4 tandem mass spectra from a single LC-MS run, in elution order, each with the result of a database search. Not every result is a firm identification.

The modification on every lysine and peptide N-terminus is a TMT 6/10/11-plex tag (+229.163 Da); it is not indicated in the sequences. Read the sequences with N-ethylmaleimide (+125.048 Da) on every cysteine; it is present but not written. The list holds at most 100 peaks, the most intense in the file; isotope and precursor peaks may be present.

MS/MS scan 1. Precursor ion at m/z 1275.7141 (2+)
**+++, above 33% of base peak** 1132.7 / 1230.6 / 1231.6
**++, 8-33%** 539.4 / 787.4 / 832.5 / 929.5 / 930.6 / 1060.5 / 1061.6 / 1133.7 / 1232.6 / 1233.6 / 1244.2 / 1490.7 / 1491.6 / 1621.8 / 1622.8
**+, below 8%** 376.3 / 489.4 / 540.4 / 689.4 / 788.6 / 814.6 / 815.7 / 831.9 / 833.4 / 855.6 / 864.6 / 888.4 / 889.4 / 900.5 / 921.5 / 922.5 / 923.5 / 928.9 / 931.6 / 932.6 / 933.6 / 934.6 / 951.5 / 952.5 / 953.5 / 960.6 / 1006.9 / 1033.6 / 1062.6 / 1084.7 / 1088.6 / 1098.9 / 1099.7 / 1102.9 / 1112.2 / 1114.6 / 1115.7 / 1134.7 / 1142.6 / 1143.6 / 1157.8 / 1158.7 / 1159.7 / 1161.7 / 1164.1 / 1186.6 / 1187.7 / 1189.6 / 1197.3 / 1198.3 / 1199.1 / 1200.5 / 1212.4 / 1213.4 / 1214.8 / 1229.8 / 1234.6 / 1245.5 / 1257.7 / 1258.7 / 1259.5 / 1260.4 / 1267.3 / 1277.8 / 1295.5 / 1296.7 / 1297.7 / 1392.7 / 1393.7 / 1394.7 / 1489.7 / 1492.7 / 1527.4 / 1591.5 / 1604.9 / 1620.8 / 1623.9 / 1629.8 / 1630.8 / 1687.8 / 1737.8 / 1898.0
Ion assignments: 539.4 [y2 +YK] | 921.5 [y6] | 1084.7 [y7 +Y] | 1489.7 [y12] | 1620.8 [y13 +M] | 929.5 [b4] | 1060.5 [b5 +M] | 1277.8 [y10-H2O]
Call: VKQDMPPPGGYGPIDYK picked at isotope +1 0.90
Monoisotopic mass: 2548.3968 Da; Source protein: NADH dehydrogenase [ubiquinone] 1 alpha subcomplex subunit 13 (Ndufa13, Q9ERS2); Location: 6-22

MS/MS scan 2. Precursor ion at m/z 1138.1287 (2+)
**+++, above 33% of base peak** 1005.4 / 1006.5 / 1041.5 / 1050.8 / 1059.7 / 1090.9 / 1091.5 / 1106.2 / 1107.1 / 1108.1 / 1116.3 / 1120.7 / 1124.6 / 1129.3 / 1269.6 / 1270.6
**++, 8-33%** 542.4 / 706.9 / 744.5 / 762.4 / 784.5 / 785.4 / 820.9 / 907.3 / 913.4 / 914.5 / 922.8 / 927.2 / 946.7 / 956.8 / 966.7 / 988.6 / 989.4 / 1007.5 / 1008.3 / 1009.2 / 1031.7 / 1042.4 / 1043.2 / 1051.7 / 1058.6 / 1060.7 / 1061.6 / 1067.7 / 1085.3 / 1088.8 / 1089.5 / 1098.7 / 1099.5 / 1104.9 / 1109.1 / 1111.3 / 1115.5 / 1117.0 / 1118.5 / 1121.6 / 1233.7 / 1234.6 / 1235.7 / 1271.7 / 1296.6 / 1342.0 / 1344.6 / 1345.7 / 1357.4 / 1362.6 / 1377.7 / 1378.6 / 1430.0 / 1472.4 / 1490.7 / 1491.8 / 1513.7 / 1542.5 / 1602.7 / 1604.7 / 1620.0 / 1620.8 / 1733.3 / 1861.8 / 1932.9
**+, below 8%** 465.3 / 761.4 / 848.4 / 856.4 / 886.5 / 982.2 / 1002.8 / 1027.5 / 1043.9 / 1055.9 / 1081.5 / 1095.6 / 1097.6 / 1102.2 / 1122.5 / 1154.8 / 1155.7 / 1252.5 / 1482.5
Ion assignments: 762.4 [y4] | 1005.4 [y6 +NE] | 1120.7 [y7 +D] | 1233.7 [y8 +L] | 1490.7 [y10 +EQ] | 966.7 [y14 2+] | 542.4 [b3 +IAQ] | 784.5 [b5 +LE] | 913.4 [b6 +E] | 1041.5 [b7 +Q] | 1154.8 [b8 +L] | 1269.6 [b9 +D] | 1050.8 [b14 2+] | 1344.6 [y9-NH3] | 1602.7 [y11-NH3] | 1252.5 [b9-NH3] | 914.5 [b6 iso1] | 1042.4 [b7 iso1] | 1121.6 [y7 iso1] | 1234.6 [y8 iso1] | 1345.7 [y9-NH3 iso1] | 1491.8 [y10 iso1]
Call: IAQLEEQLDNETKER picked at isotope +1 0.60 / IAQLEEQLDN[Deamidated]ETKER 0.20 / IAQLEEQ[Deamidated]LDNETKER 0.20
Source protein: Myosin-9 (Myh9, Q8VDD5); Location: 1816-1830

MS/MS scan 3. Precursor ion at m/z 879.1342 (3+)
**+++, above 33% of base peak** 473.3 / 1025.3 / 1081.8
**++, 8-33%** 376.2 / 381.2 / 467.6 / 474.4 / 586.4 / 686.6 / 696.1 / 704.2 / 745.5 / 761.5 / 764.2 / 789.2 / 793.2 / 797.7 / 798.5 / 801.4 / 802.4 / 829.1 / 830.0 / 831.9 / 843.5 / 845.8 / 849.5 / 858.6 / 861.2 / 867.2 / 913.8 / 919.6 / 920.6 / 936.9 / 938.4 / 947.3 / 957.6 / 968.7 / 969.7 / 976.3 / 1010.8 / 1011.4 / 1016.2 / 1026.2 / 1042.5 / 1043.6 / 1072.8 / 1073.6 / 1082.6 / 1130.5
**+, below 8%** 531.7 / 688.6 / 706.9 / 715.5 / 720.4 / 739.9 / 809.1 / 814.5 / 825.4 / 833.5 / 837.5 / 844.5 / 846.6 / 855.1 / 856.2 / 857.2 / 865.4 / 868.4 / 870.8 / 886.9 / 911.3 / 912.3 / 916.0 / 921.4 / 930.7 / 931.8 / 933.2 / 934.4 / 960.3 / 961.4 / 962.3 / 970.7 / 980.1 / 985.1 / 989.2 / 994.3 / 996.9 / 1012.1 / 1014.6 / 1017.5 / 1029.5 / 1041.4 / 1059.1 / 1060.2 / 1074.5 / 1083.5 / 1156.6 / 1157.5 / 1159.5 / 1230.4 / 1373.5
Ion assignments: 376.2 [y1 +K] | 473.3 [y2 +P] | 586.4 [y3 +L] | 1156.6 [y7] | 761.5 [b4] | 381.2 [b4 2+] | 467.6 [b6 2+ +GD] | 739.9 [b11 2+] | 797.7 [b12 2+ +D] | 968.7 [b14 2+ +CN] | 1025.3 [b15 2+ +L] | 1081.8 [b16 2+ +L] | 1130.5 [b17 2+ +P] | 801.4 [b5-NH3] | 1016.2 [b15-H2O 2+] | 474.4 [y2 iso1]
Call: RFLDGDEMTLADCNLLPK picked at isotope +1 0.90 / RFLDGDEMTLADCN[Deamidated]LLPK 0.05
Monoisotopic mass: 2633.3599 Da; Source protein: Chloride intracellular channel protein 4 (Clic4, Q9QYB1); Location: 177-194

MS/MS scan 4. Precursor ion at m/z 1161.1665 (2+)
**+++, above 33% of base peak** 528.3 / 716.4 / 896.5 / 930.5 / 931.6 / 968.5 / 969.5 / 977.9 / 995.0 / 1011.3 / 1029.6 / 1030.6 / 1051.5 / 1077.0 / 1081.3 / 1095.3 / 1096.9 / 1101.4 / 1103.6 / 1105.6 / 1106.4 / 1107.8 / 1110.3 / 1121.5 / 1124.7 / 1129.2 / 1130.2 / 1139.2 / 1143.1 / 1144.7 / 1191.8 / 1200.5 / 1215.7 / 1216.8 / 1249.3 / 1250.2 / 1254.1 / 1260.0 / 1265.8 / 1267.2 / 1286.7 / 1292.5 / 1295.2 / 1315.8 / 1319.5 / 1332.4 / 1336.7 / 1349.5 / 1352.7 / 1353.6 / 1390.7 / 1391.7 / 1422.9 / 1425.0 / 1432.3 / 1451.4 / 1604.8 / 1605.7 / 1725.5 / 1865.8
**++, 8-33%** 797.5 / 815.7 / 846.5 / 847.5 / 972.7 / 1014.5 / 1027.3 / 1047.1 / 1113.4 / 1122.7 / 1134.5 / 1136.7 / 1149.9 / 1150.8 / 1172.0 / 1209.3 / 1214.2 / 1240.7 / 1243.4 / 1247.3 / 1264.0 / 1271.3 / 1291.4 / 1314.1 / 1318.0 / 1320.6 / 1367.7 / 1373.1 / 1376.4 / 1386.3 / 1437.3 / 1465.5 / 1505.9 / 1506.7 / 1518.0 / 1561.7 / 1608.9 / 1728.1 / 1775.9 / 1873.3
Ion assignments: 528.3 [y4] | 968.5 [y8] | 1105.6 [y9 +H] | 1390.7 [y11 +VW] | 1505.9 [y12 +D] | 1604.8 [y13 +V] | 716.4 [b4] | 930.5 [b6 +VD] | 1029.6 [b7 +V] | 1215.7 [b8 +W] | 1352.7 [b9 +H] | 797.5 [b5-H2O] | 1775.9 [b13-NH3] | 931.6 [b6 iso1] | 1030.6 [b7 iso1] | 1353.6 [b9 iso1] | 1506.7 [y12 iso1] | 1605.7 [y13 iso1]
Call: LIFIVDVWHPELTPQQR picked at isotope +1 0.99
Monoisotopic mass: 2319.2942 Da; Source protein: Aspartyl/asparaginyl beta-hydroxylase (Asph, Q8BSY0); Location: 719-735

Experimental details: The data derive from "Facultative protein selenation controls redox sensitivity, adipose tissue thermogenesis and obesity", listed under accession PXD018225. The sample derives from Mus musculus. The protein sample was treated with trypsin for digestion. The instrument was LTQ Orbitrap Velos, and the fragmentation method was CID. Low-resolution MS/MS; allow 0.5 m/z on fragment masses.